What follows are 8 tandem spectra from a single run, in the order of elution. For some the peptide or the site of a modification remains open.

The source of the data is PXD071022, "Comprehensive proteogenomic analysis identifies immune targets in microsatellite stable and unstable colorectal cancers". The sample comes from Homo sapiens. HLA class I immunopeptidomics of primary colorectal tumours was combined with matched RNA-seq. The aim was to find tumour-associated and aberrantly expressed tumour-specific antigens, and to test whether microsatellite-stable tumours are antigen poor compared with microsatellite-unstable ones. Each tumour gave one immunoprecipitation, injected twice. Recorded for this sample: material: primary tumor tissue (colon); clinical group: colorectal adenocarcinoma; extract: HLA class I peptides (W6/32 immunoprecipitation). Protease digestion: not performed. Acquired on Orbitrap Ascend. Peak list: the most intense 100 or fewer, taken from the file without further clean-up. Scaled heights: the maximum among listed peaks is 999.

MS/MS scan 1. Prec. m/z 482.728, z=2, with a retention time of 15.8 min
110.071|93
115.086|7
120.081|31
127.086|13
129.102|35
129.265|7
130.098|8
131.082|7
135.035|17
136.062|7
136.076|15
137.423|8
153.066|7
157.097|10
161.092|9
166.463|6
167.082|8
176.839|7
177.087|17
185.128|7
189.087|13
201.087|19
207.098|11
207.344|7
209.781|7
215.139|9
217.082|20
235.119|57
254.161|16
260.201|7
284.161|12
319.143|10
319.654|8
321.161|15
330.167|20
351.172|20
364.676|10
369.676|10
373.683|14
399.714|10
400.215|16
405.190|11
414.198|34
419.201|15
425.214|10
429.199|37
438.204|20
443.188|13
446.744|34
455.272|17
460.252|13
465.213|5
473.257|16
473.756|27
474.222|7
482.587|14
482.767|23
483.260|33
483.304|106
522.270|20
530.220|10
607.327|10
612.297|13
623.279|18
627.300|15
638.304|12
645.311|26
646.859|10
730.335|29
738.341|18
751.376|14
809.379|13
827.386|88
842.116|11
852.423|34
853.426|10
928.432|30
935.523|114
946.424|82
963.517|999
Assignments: 443.188 [y(4)], 530.220 [y(5) +S], 730.335 [y(7) +SL], 827.386 [y(8) +P], 414.198 [y(8)(2+)], 235.119 [b(2) +HP], 522.270 [b(5) +SLS], 330.167 [b(6)(2+) +H], 373.683 [b(7)(2+) +S], 438.204 [b(8)(2+) +E], 201.087 [y(2)-H2O], 809.379 [y(8)-H2O], 405.190 [y(8)-H2O(2+)], 321.161 [b(6)-H2O(2+)], 364.676 [b(7)-H2O(2+)], 429.199 [b(8)-H2O(2+)], 425.214 [internal SLSH], 110.071 [imm. H]
ID: HPSLSHSEA
Estimated confidence: almost certain
Also possible: none found

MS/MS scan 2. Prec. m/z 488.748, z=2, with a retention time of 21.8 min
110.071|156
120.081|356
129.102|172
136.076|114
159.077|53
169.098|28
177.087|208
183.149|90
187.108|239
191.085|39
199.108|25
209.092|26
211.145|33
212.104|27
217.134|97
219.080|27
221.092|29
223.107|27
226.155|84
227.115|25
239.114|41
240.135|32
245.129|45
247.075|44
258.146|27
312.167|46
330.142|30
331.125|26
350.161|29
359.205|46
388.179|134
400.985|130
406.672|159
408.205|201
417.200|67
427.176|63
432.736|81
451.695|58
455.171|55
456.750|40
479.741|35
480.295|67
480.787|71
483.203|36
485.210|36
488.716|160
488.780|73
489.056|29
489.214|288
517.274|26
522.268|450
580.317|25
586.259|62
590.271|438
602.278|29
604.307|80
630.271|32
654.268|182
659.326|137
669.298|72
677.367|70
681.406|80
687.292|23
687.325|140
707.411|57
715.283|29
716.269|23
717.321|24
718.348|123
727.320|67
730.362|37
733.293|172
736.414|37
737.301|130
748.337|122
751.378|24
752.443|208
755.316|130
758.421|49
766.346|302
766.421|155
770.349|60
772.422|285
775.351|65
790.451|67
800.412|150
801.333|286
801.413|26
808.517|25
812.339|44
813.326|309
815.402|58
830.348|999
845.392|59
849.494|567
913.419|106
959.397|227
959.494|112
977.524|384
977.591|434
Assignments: 177.087 [y(2) +SA], 758.421 [y(7)], 219.080 [b(2) +M[Oxidation]A], 590.271 [b(5) +SRQ], 687.325 [b(6) +P], 800.412 [b(7) +I], 159.077 [y(2)-H2O], 736.414 [b(7)-CH4SO], 191.085 [a(2)], 659.326 [a(6)], 456.750 [parent-CH4SO(2+)], 479.741 [parent-H2O(2+)], 801.413 [b(7) M+1]
ID: M[Oxidation]ASRQPISA
Estimated confidence: highly likely
Also possible: none found

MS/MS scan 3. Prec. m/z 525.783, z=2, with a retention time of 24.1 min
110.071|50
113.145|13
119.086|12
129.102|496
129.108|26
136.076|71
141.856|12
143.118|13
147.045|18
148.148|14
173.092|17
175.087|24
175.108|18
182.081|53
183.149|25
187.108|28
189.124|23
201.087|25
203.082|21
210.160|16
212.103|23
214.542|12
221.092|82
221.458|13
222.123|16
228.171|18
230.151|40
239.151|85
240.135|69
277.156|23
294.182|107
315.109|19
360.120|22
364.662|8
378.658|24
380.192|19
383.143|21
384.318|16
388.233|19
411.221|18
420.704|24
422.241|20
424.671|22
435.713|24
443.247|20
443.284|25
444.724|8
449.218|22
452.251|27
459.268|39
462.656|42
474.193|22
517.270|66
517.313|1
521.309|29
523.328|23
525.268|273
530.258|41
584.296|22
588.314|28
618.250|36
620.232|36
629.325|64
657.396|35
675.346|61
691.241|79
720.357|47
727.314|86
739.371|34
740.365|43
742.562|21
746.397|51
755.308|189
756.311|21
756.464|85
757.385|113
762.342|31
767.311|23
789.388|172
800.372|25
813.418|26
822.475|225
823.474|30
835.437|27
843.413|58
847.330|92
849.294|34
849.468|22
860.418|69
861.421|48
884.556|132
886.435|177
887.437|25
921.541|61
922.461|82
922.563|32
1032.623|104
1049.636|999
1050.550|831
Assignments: 294.182 [y(2) +KF], 422.241 [y(3) +Q], 521.309 [y(4) +V], 835.437 [y(7) +AQD], 922.461 [y(8) +S], 530.258 [b(5)], 629.325 [b(6) +V], 757.385 [b(7) +Q], 443.247 [b(8)(2+) +K], 277.156 [y(2)-NH3], 739.371 [b(7)-H2O], 740.365 [b(7)-NH3], 517.270 [parent-NH3(2+)]
ID: KSAQDVQKF
Estimated confidence: highly likely
Also possible: none found

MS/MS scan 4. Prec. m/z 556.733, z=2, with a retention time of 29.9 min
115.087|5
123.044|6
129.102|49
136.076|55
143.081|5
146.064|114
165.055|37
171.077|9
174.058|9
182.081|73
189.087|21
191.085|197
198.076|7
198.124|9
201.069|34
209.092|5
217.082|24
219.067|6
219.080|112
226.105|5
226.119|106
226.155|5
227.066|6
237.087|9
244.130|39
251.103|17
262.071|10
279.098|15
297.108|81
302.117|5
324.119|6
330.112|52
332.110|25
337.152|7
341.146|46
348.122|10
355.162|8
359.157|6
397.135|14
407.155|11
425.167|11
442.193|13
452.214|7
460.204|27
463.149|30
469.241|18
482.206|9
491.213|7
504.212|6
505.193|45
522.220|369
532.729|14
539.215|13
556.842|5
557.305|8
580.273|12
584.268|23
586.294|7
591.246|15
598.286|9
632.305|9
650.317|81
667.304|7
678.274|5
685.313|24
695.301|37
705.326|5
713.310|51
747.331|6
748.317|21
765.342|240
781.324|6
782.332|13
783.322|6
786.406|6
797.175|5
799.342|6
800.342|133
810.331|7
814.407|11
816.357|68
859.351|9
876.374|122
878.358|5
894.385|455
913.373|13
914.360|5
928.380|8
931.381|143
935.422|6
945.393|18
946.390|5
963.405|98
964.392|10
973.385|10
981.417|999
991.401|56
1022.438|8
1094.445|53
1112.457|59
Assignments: 182.081 [y(1) +Y], 297.108 [y(2) +D], 425.167 [y(3) +Q], 522.220 [y(4) +P], 650.317 [y(5) +K], 765.342 [y(6) +D], 894.385 [y(7) +E], 981.417 [y(8) +S], 491.213 [y(8)(2+)], 219.080 [b(2) +MS], 348.122 [b(3) +E], 463.149 [b(4) +D], 591.246 [b(5) +K], 816.357 [b(7) +PQ], 931.381 [b(8) +D], 279.098 [y(2)-H2O], 407.155 [y(3)-H2O], 504.212 [y(4)-H2O], 505.193 [y(4)-NH3], 632.305 [y(5)-H2O], 747.331 [y(6)-H2O], 748.317 [y(6)-NH3], 876.374 [y(7)-H2O], 963.405 [y(8)-H2O], 964.392 [y(8)-NH3], 482.206 [y(8)-H2O(2+)], 201.069 [b(2)-H2O], 330.112 [b(3)-H2O], 913.373 [b(8)-H2O], 914.360 [b(8)-NH3], 191.085 [a(2)], 1112.457 [parent], 189.087 [internal SE-CO], 198.124 [internal PQ-CO], 217.082 [internal SE], 226.119 [internal PQ], 226.155 [internal KP], 244.130 [internal DK], 332.110 [internal SED], 341.146 [internal PQD], 460.204 [internal SEDK], 469.241 [internal DKPQ], 136.076 [imm. Y]
ID: MSEDKPQDY
Estimated confidence: almost certain
Also possible: none found

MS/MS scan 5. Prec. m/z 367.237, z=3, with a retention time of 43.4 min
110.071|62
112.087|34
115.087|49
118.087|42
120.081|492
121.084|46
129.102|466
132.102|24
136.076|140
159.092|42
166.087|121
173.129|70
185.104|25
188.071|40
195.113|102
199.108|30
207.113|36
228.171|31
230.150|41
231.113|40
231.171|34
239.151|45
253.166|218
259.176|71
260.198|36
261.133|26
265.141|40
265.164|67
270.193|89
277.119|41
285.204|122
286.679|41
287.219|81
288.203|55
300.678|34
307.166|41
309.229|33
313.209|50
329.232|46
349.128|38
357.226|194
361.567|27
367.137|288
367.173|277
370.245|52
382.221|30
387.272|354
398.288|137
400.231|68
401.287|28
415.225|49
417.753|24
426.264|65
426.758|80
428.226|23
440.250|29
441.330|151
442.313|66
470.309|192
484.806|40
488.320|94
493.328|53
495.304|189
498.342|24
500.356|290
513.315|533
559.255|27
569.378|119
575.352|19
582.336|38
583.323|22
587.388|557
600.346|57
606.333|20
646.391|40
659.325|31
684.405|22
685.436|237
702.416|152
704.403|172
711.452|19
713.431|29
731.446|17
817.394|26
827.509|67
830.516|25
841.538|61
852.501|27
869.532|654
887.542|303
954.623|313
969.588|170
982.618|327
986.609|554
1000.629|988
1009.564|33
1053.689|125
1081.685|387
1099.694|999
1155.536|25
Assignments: 118.087 [y(1) +V], 231.171 [y(2) +L], 387.272 [y(3) +R], 500.356 [y(4) +L], 587.388 [y(5) +S], 702.416 [y(6) +D], 830.516 [y(7) +K], 986.609 [y(8) +R], 270.193 [b(2) +IR], 398.288 [b(3) +K], 513.315 [b(4) +D], 600.346 [b(5) +S], 300.678 [b(5)(2+)], 713.431 [b(6) +L], 869.532 [b(7) +R], 982.618 [b(8) +L], 370.245 [y(3)-NH3], 569.378 [y(5)-H2O], 684.405 [y(6)-H2O], 969.588 [y(8)-NH3], 484.806 [y(8)-H2O(2+)], 253.166 [b(2)-NH3], 495.304 [b(4)-H2O], 582.336 [b(5)-H2O], 583.323 [b(5)-NH3], 852.501 [b(7)-NH3], 426.264 [b(7)-H2O(2+)], 426.758 [b(7)-NH3(2+)], 685.436 [a(6)], 841.538 [a(7)], 954.623 [a(8)], 1099.694 [parent], 285.204 [internal RK], 357.226 [internal SLR], 400.231 [internal RKD], 470.309 [internal SLRL], 112.087 [imm. R-NH3]
ID: IRKDSLRLV
Estimated confidence: almost certain
Also possible: none found

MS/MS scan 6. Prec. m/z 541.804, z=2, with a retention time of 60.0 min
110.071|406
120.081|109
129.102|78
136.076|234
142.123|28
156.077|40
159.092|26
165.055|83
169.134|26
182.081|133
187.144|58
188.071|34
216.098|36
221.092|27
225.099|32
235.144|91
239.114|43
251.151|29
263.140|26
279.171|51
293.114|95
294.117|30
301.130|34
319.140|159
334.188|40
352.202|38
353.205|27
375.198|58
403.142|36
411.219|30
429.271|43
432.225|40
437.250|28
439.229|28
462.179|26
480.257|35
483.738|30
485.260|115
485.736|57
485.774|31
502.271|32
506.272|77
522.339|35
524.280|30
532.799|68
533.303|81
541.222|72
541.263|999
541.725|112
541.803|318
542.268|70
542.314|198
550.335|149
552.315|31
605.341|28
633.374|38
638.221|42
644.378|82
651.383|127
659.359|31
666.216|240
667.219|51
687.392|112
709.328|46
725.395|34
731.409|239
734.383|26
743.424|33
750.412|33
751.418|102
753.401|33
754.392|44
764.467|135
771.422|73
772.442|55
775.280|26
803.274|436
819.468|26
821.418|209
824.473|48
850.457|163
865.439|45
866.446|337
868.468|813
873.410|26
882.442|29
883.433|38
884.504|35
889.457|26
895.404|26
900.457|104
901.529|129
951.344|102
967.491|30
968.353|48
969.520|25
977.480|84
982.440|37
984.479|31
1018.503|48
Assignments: 182.081 [y(1) +Y], 319.140 [y(2) +H], 432.225 [y(3) +L], 644.378 [y(5) +LV], 731.409 [y(6) +S], 868.468 [y(7) +H], 969.520 [y(8) +T], 485.260 [y(8)(2+)], 352.202 [b(3) +LTH], 439.229 [b(4) +S], 552.315 [b(5) +L], 651.383 [b(6) +V], 764.467 [b(7) +L], 901.529 [b(8) +H], 301.130 [y(2)-H2O], 850.457 [y(7)-H2O], 334.188 [b(3)-H2O], 633.374 [b(6)-H2O], 187.144 [a(2)], 532.799 [parent-H2O(2+)], 541.803 [parent(2+)], 225.099 [internal HS], 239.114 [internal TH], 251.151 [internal LH], 437.250 [internal HSLV], 110.071 [imm. H], 136.076 [imm. Y], 533.303 [parent-H2O(2+) M+1]
ID: LTHSLVLHY
Estimated confidence: almost certain
Also possible: none found

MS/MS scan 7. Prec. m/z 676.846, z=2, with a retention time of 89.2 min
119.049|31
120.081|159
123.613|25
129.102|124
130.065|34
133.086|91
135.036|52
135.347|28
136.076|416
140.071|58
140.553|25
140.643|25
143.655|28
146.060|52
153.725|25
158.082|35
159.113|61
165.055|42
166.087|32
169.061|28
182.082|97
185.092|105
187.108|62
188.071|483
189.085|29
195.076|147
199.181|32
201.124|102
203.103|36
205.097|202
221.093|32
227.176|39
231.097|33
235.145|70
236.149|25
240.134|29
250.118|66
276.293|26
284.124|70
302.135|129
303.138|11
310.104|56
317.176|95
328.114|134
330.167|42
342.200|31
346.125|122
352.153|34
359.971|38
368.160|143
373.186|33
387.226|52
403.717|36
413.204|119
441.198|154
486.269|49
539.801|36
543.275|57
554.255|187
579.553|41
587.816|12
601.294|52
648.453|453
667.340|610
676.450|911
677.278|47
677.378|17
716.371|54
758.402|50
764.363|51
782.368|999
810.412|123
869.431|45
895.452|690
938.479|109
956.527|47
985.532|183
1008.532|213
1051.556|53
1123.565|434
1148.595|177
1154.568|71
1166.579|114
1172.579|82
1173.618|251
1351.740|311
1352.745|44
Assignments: 205.097 [y(1) +W], 368.160 [y(2) +Y], 810.412 [y(6)], 938.479 [y(7) +Q], 1051.556 [y(8) +L], 1166.579 [y(9) +D], 187.108 [b(2) +VS], 302.135 [b(3) +D], 543.275 [b(5) +LQ], 758.402 [b(7) +KS], 985.532 [b(9) +LN], 1148.595 [b(10) +Y], 284.124 [b(3)-H2O], 159.113 [a(2)], 136.076 [imm. Y], 303.138 [b(3) M+1]
ID: VSDLQKSLNYW
Estimated confidence: almost certain
Also possible: none found
Likely interfering peptide: ETDLLDIRSEY/2 at m/z 677.33, with 182.082 [y(1)], 231.097 [b(2)], 346.125 [b(3)], 554.255 [y(4)], 667.340 [y(5)], 782.368 [y(6)], 895.452 [y(7)], 1008.532 [y(8)], 1123.565 [y(9)], 1172.579 [b(10)]

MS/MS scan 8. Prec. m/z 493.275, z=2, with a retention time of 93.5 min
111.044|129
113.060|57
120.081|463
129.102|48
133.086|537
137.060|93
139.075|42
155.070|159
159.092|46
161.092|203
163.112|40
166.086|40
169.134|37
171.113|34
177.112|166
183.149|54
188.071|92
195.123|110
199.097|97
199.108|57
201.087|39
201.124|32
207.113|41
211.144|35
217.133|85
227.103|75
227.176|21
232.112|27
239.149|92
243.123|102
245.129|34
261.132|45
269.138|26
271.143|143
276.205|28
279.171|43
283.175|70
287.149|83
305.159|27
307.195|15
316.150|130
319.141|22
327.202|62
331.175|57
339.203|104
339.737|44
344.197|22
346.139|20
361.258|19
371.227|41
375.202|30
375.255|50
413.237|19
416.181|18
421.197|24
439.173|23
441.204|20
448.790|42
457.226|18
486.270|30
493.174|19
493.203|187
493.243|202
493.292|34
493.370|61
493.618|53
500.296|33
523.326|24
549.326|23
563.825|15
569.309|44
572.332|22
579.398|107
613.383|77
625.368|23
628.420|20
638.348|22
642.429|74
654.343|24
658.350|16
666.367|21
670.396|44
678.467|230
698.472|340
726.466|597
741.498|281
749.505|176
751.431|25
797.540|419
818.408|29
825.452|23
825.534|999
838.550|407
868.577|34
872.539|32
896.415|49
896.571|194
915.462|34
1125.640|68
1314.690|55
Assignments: 316.150 [y(3) +PEA], 344.197 [b(3) +KTN], 500.296 [b(4) +R], 613.383 [b(5) +L], 307.195 [b(5)(2+)], 670.396 [b(6) +G], 201.087 [y(2)-H2O]
ID: KTNRLGPEA
Estimated confidence: more likely than not
Also possible: none found
Likely interfering peptide: FPVRLLVAA/2 at m/z 493.31, with 161.092 [y(2)], 245.129 [b(2)], 642.429 [y(6)], 726.466 [b(6)], 741.498 [y(7)], 825.534 [b(7)], 838.550 [y(8)], 896.571 [b(8)]